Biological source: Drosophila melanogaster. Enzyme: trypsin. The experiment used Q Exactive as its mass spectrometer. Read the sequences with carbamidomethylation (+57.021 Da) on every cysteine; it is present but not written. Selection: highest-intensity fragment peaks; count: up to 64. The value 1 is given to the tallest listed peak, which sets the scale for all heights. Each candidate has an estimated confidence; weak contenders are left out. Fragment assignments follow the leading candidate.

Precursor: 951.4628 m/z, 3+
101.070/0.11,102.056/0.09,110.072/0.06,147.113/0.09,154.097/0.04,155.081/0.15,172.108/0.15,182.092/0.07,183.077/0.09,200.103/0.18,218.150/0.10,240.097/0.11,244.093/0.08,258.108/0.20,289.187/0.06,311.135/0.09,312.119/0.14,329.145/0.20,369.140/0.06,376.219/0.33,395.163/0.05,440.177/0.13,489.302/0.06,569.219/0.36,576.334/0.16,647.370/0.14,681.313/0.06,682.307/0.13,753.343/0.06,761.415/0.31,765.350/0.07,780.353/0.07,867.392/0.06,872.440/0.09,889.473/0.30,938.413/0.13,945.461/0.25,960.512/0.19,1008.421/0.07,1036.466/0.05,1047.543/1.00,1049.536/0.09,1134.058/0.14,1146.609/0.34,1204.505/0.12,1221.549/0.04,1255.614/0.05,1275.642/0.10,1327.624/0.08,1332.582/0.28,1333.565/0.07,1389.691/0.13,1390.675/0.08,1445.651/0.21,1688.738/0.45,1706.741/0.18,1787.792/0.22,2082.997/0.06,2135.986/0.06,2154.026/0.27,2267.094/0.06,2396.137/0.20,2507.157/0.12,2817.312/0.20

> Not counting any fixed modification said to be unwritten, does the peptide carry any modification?
No reportable modification.

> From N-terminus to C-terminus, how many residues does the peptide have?
The peptide is 27 residues long.

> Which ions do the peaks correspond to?
147.113 → y1 +K
218.150 → y2 +A
289.187 → y3 +A
376.219 → y4 +S
489.302 → y5 +I
576.334 → y6 +S
647.370 → y7 +A
761.415 → y8 +N
889.473 → y9 +Q
960.512 → y10 +A
1047.543 → y11 +S
1146.609 → y12 +V
1275.642 → y13 +E
1389.691 → y14 +N
2082.997 → y20
2154.026 → y21 +A
2267.094 → y22 +L
1134.058 → y22^2+
2396.137 → y23 +E
200.103 → b2 +QA
329.145 → b3 +E
1706.741 → b15
872.440 → y9-NH3
182.092 → b2-H2O
183.077 → b2-NH3
311.135 → b3-H2O
312.119 → b3-NH3
440.177 → b4-NH3
569.219 → b5-NH3
681.313 → b6-H2O
682.307 → b6-NH3
753.343 → b7-NH3
867.392 → b8-H2O
938.413 → b9-H2O
1204.505 → b11-H2O
1332.582 → b12-H2O
1333.565 → b12-NH3
1445.651 → b13-H2O
780.353 → b14-H2O^2+
1688.738 → b15-H2O
1787.792 → b16-H2O
101.070 → a1
172.108 → a2
945.461 → precursor-H2O^3+
240.097 → internal EQ-H2O
244.093 → internal NE
258.108 → internal EQ
102.056 → Imm-E
110.072 → Imm-H

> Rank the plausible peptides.
QAEQELADAHEQLNEVSAQNASISAAK, 99%